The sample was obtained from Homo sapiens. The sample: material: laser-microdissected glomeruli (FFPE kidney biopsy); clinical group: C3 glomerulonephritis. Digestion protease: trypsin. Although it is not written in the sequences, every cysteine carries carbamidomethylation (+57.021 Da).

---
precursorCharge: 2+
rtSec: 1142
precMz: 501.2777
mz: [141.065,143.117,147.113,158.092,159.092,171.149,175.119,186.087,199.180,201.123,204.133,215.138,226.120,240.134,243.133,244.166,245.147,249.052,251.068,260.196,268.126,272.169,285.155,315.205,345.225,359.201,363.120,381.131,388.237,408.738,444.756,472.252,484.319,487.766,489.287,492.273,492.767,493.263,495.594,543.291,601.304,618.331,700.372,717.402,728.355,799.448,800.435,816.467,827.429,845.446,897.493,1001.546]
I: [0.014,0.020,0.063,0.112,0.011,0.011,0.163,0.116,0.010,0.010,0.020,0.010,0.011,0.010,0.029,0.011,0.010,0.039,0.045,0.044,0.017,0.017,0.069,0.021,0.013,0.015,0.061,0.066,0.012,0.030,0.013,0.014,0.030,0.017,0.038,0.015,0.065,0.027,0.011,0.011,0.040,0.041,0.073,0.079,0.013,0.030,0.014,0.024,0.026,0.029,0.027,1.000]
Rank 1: NAVVETGRR
Estimated probability: 99%
Chemical formula: C40H72N16O14
Theoretical neutral mass: 1000.5414 Da
Error: -0.5 ppm
Share of listed intensity explained: 73%
Backbone bonds with an ion: 6 of 8
Source protein: Spectrin beta chain, non-erythrocytic 1 (SPTBN1, Q01082)
Location: 1226-1234
Cleavage: one end was not made by the enzyme
Order not shown by the fragments: N1-A2, G7-R8
Peak labels:
y1 +R	175.119
y3 +GR	388.237
y4 +T	489.287
y4^2	245.147
y5 +E	618.331
y6 +V	717.402
y6^2	359.201
y7 +V	816.467
y7^2	408.738
b2 +NA	186.087
b3 +V	285.155
b8	827.429
y5-17	601.304
y6-17	700.372
y7-17	799.448
b3-17	268.126
a2	158.092
prec-18^2	492.273
prec-17^2	492.767
prec	1001.546